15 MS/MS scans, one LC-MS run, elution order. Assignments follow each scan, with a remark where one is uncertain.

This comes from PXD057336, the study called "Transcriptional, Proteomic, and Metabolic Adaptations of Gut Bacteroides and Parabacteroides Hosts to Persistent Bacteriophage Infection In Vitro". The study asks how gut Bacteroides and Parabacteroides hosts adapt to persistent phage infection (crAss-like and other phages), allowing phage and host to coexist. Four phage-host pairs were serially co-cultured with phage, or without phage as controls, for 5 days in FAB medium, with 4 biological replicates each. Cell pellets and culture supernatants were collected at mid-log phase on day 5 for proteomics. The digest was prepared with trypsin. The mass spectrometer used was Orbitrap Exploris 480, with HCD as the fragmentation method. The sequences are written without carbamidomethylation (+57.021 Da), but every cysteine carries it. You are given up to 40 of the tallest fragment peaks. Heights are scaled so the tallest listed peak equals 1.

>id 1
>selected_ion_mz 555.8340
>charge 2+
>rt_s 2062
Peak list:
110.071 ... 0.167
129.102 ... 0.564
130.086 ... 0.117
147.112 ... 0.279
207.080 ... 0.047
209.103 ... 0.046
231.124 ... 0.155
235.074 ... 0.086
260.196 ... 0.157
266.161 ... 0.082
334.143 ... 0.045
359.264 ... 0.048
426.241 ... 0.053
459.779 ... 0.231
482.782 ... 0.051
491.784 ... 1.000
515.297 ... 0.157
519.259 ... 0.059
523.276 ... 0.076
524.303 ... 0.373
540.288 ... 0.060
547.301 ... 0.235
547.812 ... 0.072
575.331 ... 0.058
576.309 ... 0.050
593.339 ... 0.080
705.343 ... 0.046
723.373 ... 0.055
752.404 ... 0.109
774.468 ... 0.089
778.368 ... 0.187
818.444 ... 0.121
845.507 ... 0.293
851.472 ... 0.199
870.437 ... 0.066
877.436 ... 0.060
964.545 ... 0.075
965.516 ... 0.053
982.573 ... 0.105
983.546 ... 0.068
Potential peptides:
#1 KHANTTVVIK (prob. 99%)
Error: -2.0 ppm
Precursor neutral mass: 1109.653 Da
Stretches of unproven order: N4-V7
Peak labels: {"y1 +K": 147.11, "y2 +I": 260.20, "y3 +V": 359.26, "y7": 774.47, "y8 +A": 845.51, "y9 +H": 982.57, "y9 2+": 491.78, "b2 +KH": 266.16, "b7": 752.40, "b8 +V": 851.47, "b8 2+": 426.24, "b9 2+ +I": 482.78, "y1-H2O": 129.10, "y1-NH3": 130.09, "HA internal": 209.10, "imm(H)": 110.07}

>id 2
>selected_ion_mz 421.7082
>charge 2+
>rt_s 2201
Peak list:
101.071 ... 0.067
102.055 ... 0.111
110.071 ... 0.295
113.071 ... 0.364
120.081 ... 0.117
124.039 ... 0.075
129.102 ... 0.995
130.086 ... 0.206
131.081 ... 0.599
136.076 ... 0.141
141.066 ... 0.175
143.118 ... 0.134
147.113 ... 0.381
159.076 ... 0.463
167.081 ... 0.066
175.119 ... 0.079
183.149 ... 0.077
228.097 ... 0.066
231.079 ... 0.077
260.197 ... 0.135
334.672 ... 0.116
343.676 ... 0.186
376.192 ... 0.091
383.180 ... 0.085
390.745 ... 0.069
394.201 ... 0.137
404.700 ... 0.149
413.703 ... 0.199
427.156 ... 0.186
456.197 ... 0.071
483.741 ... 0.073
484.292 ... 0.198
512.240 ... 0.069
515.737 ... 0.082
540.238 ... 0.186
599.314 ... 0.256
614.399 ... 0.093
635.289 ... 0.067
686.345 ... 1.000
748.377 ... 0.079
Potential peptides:
#1 TVHDSQR (prob. 55%)
#2 GTYEMLK with an M+1 precursor (prob. 10%)
#3 something unlisted (prob. 35%)
More than one peptide fits the precursor and some of the fragments.
Precursor neutral mass: 841.402 Da
Peak labels (best match): {"y1 +R": 175.12, "b5": 540.24, "imm(Q)": 101.07, "imm(H)": 110.07}

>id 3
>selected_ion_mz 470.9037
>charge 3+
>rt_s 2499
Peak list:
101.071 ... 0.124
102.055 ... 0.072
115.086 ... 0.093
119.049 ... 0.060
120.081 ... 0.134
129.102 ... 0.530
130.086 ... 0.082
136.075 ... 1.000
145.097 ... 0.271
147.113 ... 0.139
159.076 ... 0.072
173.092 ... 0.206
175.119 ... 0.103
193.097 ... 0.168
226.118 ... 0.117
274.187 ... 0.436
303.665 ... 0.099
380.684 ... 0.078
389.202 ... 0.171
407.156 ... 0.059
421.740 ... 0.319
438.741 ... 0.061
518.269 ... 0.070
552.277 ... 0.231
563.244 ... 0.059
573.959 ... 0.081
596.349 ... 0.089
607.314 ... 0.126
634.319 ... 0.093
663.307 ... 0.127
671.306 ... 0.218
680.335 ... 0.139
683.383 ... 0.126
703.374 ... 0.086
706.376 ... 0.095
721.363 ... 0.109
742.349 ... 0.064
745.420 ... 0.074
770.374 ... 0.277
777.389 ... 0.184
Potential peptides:
#1 VKNEYPQYDVR (prob. 99%)
Error: -3.3 ppm
Precursor neutral mass: 1409.689 Da
Stretches of unproven order: V1-Y5, Y8-D9
Peak labels: {"y1 +R": 175.12, "y2 +V": 274.19, "y4 +YD": 552.28, "y5 +Q": 680.34, "y6 +P": 777.39, "b5": 634.32, "y5-NH3": 663.31, "y6-NH3 2+": 380.68, "NEY internal": 407.16, "imm(Q)": 101.07, "imm(E)": 102.06, "imm(Y)": 136.08}

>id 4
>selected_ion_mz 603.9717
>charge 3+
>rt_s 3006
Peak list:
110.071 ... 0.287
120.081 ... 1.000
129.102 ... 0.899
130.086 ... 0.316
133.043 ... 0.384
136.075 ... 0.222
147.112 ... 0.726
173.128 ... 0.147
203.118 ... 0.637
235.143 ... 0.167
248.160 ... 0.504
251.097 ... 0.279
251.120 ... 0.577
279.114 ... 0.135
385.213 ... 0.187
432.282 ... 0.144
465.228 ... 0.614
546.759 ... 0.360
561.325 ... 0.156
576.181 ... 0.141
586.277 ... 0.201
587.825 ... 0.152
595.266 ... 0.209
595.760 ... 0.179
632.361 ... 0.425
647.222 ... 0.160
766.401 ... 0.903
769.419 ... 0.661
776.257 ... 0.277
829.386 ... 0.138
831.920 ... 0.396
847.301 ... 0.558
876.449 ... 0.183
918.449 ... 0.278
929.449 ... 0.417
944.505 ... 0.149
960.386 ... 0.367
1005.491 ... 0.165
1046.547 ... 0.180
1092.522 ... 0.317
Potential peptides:
#1 FMDEIKKGTDANEALK (prob. 90%)
Error: -2.5 ppm
Precursor neutral mass: 1808.893 Da
Stretches of unproven order: D3-I5, G8-L15
Peak labels: {"y1 +K": 147.11, "y9": 918.45, "y10 +K": 1046.55, "y11 2+ +K": 587.83, "y14 2+ +DEI": 766.40, "y15 2+ +M": 831.92, "b2 +FM": 279.11, "y1-H2O": 129.10, "y1-NH3": 130.09, "a2": 251.12, "imm(F)": 120.08}

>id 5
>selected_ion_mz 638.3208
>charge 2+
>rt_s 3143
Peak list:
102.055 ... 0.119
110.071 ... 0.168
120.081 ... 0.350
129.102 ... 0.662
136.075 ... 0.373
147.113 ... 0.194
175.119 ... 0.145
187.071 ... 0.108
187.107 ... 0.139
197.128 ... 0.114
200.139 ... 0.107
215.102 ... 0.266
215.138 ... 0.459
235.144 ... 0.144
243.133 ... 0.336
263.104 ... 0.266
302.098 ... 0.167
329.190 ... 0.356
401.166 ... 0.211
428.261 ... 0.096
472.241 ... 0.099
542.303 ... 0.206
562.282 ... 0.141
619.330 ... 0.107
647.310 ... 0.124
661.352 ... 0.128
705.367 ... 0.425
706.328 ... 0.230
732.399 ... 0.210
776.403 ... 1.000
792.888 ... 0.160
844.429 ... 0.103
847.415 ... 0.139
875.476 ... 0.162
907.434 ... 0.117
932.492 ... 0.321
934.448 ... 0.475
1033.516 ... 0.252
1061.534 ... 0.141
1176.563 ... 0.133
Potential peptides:
#1 VDEGVAYNVPGR (prob. 99%)
Error: +1.2 ppm
Precursor neutral mass: 1274.627 Da
Stretches of unproven order: P10-G11
Peak labels: {"y1 +R": 175.12, "y3 +PG": 329.19, "y4 +V": 428.26, "y5 +N": 542.30, "y6 +Y": 705.37, "y7 +A": 776.40, "y8 +V": 875.48, "y9 +G": 932.49, "y10 +E": 1061.53, "y11 +D": 1176.56, "b2 +VD": 215.10, "b4 +EG": 401.17, "a2": 187.11, "EG internal": 187.07, "VP internal": 197.13, "DEG internal": 302.10, "imm(E)": 102.06, "imm(Y)": 136.08}

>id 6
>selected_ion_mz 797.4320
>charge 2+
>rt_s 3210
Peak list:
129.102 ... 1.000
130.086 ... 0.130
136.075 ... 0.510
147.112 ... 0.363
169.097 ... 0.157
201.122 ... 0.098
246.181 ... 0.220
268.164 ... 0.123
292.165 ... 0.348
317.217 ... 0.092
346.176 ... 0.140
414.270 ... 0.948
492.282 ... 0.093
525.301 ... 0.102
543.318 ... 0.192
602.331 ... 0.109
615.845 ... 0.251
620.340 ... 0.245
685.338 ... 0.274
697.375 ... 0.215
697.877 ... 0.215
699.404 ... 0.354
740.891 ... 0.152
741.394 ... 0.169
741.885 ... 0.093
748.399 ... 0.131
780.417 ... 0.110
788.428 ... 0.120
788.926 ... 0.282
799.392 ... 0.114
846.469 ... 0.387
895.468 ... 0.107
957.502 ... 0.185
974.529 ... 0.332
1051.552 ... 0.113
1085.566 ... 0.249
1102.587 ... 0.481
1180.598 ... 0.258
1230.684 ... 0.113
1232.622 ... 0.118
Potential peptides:
#1 LSYKQQFGVEPAVK (prob. 99%)
Error: -4.3 ppm
Precursor neutral mass: 1592.849 Da
Stretches of unproven order: G8-V9
Peak labels: {"y1 +K": 147.11, "y2 +V": 246.18, "y3 +A": 317.22, "y4 +P": 414.27, "y5 +E": 543.32, "y7 +GV": 699.40, "y8 +F": 846.47, "y9 +Q": 974.53, "y10 +Q": 1102.59, "y11 +K": 1230.68, "y11 2+": 615.85, "y12 2+ +Y": 697.38, "y13 2+ +S": 740.89, "b2 +LS": 201.12, "b4 +YK": 492.28, "b5 +Q": 620.34, "b6 +Q": 748.40, "b7 +F": 895.47, "b9 +GV": 1051.55, "b10 +E": 1180.60, "y1-H2O": 129.10, "y1-NH3": 130.09, "y5-H2O": 525.30, "y9-NH3": 957.50, "y10-NH3": 1085.57, "b3-H2O": 346.18, "b5-H2O": 602.33, "p-H2O 2+": 788.43, "p-NH3 2+": 788.93, "PA internal": 169.10, "PAV internal": 268.16, "YK internal": 292.17, "imm(Y)": 136.08, "y12 2+ 13C": 697.88, "y13 2+ 13C": 741.39}

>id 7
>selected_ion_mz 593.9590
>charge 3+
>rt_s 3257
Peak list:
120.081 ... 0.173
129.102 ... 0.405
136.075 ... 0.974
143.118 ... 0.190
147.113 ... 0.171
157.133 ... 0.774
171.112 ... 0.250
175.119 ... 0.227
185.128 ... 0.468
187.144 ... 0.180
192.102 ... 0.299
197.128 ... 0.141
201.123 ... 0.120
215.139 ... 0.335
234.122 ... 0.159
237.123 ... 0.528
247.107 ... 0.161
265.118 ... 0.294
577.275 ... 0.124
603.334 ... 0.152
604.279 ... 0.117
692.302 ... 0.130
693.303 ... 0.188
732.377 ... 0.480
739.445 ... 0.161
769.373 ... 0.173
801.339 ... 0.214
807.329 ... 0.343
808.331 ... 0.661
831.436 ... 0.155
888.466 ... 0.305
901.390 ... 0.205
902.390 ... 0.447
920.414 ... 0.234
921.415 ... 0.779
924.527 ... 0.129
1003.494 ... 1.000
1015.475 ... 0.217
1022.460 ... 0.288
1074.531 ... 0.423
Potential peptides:
#1 EIAQSYKENIDWQR (prob. 60%)
#2 something unlisted (prob. 40%)
Precursor neutral mass: 1778.855 Da
Peak labels: {"y1 +R": 175.12, "y4 +DWQ": 604.28, "y12 2+": 769.37, "a2": 215.14, "imm(Y)": 136.08}
Probable second peptide in the scan: LADGVEVEVEK (2+), giving y1 147.11, b2 185.13, y5 603.33, y6 732.38, y8 888.47, y9 1003.49, y10 1074.53

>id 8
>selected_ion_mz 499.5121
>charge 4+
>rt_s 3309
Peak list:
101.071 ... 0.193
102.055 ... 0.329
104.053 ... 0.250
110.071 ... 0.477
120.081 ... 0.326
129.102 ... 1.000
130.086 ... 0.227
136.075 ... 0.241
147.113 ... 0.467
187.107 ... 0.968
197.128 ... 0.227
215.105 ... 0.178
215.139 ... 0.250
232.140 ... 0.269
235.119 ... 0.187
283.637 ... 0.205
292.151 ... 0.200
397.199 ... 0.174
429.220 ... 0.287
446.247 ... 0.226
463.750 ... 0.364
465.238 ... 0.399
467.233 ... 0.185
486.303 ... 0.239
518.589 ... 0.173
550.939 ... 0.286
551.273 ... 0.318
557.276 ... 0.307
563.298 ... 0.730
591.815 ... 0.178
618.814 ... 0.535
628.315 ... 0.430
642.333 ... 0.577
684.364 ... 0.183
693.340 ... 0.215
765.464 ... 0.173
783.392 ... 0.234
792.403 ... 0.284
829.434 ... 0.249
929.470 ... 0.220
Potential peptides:
#1 SRGQQAIEPVHVMQGVMK (prob. 90%)
Error: +0.2 ppm
Precursor neutral mass: 1994.019 Da
Stretches of unproven order: S1-Q4, I7-E8, P9-V10, M13-M17
Peak labels: {"y1 +K": 147.11, "y6": 693.34, "y7 +V": 792.40, "y8 +H": 929.47, "y8 2+": 465.24, "y10 2+ +PV": 563.30, "y12 2+ +IE": 684.36, "b4": 429.22, "b5 +Q": 557.28, "b6 +A": 628.32, "y1-H2O": 129.10, "y1-NH3": 130.09, "y11-H2O 2+": 618.81, "imm(Q)": 101.07, "imm(E)": 102.06, "imm(M)": 104.05, "imm(H)": 110.07}

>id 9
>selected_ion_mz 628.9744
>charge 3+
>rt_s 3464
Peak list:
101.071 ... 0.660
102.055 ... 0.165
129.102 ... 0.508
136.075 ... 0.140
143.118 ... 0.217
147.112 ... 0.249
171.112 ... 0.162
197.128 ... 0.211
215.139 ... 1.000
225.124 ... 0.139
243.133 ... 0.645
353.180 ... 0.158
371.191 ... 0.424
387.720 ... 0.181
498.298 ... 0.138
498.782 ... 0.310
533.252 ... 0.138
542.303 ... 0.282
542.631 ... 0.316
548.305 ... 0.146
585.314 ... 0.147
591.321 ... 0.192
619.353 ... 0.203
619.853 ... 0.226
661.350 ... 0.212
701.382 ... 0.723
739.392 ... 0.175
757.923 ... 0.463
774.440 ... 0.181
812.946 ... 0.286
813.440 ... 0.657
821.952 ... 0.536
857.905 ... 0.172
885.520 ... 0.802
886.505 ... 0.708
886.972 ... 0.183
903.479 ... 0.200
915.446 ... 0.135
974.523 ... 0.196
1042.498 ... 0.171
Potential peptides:
#1 VADEESVLYNHELNPR (prob. 60%)
#2 something unlisted (prob. 40%)
Precursor neutral mass: 1883.901 Da
Peak labels: {"y8": 1042.50, "y14 2+": 857.91, "b2 +VA": 171.11, "a2": 143.12, "imm(E)": 102.06, "imm(Y)": 136.08}
Probable second peptide in the scan: LEQIGKELAELKEQEK (3+), giving y1 147.11, b2 243.13, b3 371.19, y5 661.35, y6 774.44, y7 903.48

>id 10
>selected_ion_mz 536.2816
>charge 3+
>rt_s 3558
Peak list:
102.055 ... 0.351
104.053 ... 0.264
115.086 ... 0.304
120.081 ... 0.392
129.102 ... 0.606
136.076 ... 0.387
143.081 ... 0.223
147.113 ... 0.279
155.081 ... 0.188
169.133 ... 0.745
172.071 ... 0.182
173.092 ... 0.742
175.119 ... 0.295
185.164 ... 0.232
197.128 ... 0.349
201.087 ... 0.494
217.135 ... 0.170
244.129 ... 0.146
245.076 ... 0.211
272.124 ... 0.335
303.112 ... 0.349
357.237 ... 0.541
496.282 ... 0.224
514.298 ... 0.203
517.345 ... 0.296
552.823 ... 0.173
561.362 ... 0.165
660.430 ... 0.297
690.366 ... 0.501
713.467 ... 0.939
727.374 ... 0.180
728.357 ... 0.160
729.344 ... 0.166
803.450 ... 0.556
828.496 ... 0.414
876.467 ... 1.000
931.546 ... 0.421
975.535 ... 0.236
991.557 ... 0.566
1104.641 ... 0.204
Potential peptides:
#1 AENGMIYDPVTIKR (prob. 99%)
Error: +2.8 ppm
Precursor neutral mass: 1605.823 Da
Stretches of unproven order: A1-E2, N3-M5, P9-V10, T11-K13
Peak labels: {"y1 +R": 175.12, "y4 +TIK": 517.35, "y6 +PV": 713.47, "y6 2+": 357.24, "y7 +D": 828.50, "y8 +Y": 991.56, "y8 2+": 496.28, "y9 +I": 1104.64, "y9 2+": 552.82, "b2 +AE": 201.09, "a2": 173.09, "NGM internal": 303.11, "imm(E)": 102.06, "imm(M)": 104.05, "imm(Y)": 136.08}

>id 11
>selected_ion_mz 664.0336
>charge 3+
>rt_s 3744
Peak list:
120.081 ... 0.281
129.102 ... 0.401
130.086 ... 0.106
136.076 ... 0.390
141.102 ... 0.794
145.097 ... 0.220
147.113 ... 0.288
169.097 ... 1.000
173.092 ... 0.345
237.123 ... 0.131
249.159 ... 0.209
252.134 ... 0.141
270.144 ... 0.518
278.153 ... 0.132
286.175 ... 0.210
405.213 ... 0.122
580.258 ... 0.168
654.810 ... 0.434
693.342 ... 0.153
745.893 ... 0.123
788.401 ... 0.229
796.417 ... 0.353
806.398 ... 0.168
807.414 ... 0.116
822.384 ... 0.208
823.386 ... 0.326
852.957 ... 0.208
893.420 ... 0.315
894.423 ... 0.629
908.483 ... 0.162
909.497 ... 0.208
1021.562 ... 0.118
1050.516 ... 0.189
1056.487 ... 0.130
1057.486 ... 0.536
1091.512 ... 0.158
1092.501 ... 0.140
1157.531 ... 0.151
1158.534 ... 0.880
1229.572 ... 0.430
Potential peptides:
#1 TALLTSALKDGISSQGGTAAK (prob. 90%)
Error: +2.4 ppm
Precursor neutral mass: 1989.079 Da
Stretches of unproven order: T1-A2, S6-I12, S13-T18
Peak labels: {"y1 +K": 147.11, "y3 2+ +AA": 145.10, "y9": 806.40, "y16 2+": 745.89, "y17 2+ +T": 796.42, "y18 2+ +L": 852.96, "y19 2+ +L": 909.50, "b2 +TA": 173.09, "b3 +L": 286.18, "y1-H2O": 129.10, "y1-NH3": 130.09}

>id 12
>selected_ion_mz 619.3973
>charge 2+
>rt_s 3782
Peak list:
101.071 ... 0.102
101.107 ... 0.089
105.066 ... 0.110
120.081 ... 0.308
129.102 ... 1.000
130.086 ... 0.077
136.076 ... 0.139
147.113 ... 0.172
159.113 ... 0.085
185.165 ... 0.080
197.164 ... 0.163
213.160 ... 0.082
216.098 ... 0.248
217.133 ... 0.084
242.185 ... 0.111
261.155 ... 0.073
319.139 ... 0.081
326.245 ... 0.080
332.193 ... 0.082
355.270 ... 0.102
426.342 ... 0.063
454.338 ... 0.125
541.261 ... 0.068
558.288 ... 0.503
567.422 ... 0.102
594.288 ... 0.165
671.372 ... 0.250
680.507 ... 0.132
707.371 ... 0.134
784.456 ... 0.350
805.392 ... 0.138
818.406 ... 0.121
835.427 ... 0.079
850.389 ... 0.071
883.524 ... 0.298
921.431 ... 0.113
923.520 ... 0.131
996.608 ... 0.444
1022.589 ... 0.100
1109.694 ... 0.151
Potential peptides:
#1 KLLVILPEANK (prob. 99%)
Error: -0.4 ppm
Precursor neutral mass: 1236.780 Da
Stretches of unproven order: P7-E8
Peak labels: {"y1 +K": 147.11, "y2 +N": 261.16, "y3 +A": 332.19, "y5 +PE": 558.29, "y6 +L": 671.37, "y7 +I": 784.46, "y8 +V": 883.52, "y9 +L": 996.61, "y10 +L": 1109.69, "b2 +KL": 242.19, "b3 +L": 355.27, "b4 +V": 454.34, "b5 +I": 567.42, "b6 +L": 680.51, "y1-H2O": 129.10, "y1-NH3": 130.09, "y5-NH3": 541.26, "a1": 101.11, "a4": 426.34, "LV-CO internal": 185.17, "LV internal": 213.16, "LLV internal": 326.25}
Probable second peptide in the scan: SVEKDGYAAVQLGFQDK (3+), giving y5 594.29, y6 707.37, y7 835.43, b8 850.39, b9 921.43

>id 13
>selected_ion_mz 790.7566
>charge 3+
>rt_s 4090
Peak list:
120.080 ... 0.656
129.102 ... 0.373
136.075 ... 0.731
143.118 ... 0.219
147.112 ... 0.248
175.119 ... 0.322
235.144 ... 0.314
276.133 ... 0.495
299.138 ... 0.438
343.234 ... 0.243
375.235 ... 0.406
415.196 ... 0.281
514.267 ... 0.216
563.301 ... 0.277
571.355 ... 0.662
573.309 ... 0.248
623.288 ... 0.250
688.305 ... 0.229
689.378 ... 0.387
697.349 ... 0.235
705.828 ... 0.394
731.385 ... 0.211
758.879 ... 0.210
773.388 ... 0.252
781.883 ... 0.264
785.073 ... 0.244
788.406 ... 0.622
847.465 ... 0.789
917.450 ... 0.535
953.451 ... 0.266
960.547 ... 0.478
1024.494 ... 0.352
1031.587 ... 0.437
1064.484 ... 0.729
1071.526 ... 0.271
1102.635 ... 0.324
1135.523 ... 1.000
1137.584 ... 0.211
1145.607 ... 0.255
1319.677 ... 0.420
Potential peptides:
#1 YYEKLPKPTLIATQEYVEGK (prob. 90%)
Error: -1.6 ppm
Precursor neutral mass: 2369.248 Da
Stretches of unproven order: Y1-L5, P6-L10, T13-G19
Peak labels: {"y1 +K": 147.11, "y8": 953.45, "y9 +A": 1024.49, "y10 +I": 1137.58, "b5": 697.35, "y1-H2O": 129.10, "a2": 299.14, "p-NH3 3+": 785.07, "imm(Y)": 136.08}
Probable second peptide in the scan: GIFQAM[Oxidation]EGCPVTVR (2+), giving y1 175.12, y3 375.24, y5 571.36, y6 731.39, y7 788.41, y8 917.45, y9 1064.48, y10 1135.52

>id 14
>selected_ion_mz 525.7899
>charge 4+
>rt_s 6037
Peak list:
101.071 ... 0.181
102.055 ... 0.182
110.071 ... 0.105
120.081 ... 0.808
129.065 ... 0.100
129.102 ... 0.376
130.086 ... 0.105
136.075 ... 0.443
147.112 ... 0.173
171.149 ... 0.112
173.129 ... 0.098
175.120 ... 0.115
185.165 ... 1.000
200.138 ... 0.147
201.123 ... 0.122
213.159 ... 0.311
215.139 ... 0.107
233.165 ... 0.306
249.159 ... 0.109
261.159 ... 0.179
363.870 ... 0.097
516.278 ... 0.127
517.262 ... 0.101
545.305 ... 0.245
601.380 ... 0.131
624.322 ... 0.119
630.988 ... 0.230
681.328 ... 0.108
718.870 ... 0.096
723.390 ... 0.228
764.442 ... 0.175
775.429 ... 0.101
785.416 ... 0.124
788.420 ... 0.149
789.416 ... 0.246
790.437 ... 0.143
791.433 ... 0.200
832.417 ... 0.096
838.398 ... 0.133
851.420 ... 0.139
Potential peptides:
#1 VLGNGTLTTKLDVQAHAFSK (prob. 60%)
#2 something unlisted (prob. 40%)
Precursor neutral mass: 2099.130 Da
Peak labels: {"y1 +K": 147.11, "y7": 788.42, "y13 2+": 723.39, "b2 +VL": 213.16, "y1-H2O": 129.10, "y1-NH3": 130.09, "a2": 185.17, "imm(Q)": 101.07, "imm(H)": 110.07, "imm(F)": 120.08}

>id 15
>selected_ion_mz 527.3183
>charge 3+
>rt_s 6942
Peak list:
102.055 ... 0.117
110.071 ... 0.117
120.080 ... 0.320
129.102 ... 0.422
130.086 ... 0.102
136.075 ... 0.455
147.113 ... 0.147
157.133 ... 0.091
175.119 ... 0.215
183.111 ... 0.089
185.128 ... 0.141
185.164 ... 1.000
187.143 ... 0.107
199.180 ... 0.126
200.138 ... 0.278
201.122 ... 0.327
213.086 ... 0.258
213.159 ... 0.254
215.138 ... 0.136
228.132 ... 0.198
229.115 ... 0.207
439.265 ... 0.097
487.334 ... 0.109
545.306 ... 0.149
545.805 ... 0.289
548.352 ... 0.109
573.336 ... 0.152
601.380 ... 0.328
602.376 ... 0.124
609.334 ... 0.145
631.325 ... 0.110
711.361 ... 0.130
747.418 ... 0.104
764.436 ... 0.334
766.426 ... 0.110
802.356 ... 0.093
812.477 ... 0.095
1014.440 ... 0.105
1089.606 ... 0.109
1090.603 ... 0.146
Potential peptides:
#1 DLAILTLGPIGNIAAK (prob. 60%)
#2 something unlisted (prob. 40%)
Precursor neutral mass: 1578.933 Da
Peak labels: {"y1 +K": 147.11, "y6": 573.34, "b2 +DL": 229.12, "y1-H2O": 129.10, "y1-NH3": 130.09, "y2-H2O": 200.14, "a2": 201.12}